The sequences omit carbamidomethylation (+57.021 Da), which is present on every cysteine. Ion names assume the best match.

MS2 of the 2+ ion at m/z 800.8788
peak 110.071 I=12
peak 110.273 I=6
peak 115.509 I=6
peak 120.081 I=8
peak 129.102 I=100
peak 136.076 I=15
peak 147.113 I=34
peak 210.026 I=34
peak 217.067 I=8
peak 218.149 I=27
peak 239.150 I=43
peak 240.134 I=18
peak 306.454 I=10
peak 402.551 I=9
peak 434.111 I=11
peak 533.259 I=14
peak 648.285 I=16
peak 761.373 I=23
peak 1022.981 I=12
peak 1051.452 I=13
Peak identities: 147.113 y1 +K | 218.149 y2 +A | 533.259 y5 +ADE | 648.285 y6 +D | 761.373 y7 +L | 129.102 y1-18 | 239.150 b2-18 | 240.134 b2-17 | 120.081 immonium F | 136.076 immonium Y
Candidates, best first:
* QKGESFYLDADEAK, probable, 90%
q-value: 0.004 | From protein: Uncharacterized protein (Synpcc7942_0843, Q31PZ5) | Protein positions: 23-36 | Protein's organism: Synechococcus elongatus | Stretches of unproven order: Q1-Y7, A10-E12

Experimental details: The analysed material came from Synechococcus elongatus PCC 7942 = FACHB-805. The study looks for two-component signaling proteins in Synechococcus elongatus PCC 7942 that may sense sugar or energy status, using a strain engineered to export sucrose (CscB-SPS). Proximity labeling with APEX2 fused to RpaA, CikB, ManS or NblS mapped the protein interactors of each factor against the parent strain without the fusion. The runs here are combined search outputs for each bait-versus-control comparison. Peptides were produced with trypsin as the protease. Analysis was carried out on Q Exactive. The peak lists were processed by MaxQuant, which moves fragments of known charge to their 1+ m/z.